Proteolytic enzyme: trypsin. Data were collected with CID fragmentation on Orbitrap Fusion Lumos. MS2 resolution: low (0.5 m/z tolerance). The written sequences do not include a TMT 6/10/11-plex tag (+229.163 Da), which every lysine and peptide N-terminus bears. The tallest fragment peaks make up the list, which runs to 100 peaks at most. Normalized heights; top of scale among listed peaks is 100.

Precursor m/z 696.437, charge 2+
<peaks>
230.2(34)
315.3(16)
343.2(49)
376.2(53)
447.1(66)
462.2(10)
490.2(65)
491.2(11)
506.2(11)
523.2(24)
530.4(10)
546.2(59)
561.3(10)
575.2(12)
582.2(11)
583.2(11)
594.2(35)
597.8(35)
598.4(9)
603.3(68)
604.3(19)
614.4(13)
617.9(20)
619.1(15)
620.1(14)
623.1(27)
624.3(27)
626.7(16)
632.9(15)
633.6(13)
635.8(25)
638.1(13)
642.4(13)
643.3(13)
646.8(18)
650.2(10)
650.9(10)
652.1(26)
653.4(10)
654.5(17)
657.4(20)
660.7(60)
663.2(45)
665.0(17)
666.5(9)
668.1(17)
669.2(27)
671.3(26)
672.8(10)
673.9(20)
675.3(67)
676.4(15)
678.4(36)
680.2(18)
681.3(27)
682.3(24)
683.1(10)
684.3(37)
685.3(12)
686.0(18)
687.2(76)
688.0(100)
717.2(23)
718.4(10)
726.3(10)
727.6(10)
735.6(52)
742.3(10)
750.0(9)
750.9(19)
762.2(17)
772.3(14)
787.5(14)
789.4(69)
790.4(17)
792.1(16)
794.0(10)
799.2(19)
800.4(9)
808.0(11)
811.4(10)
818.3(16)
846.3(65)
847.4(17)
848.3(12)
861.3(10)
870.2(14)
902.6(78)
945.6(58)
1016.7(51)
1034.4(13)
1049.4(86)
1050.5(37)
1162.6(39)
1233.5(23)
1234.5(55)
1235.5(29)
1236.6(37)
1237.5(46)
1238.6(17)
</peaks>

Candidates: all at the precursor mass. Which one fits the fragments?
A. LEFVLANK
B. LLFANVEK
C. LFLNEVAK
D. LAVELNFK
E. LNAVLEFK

C

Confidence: 99%
Fragment ions:
315.3,a1
343.2,b1
376.2,y1
447.1,y2
462.2,a2
490.2,b2
491.2,b2 M+1
546.2,y3
575.2,a3
603.3,b3
604.3,b3 M+1
675.3,y4
676.4,y4 M+1
687.2,precursor-H2O²⁺
717.2,b4
718.4,b4 M+1
789.4,y5
790.4,y5 M+1
846.3,b5
847.4,b5 M+1
902.6,y6
945.6,b6
1049.4,y7
1050.5,y7 M+1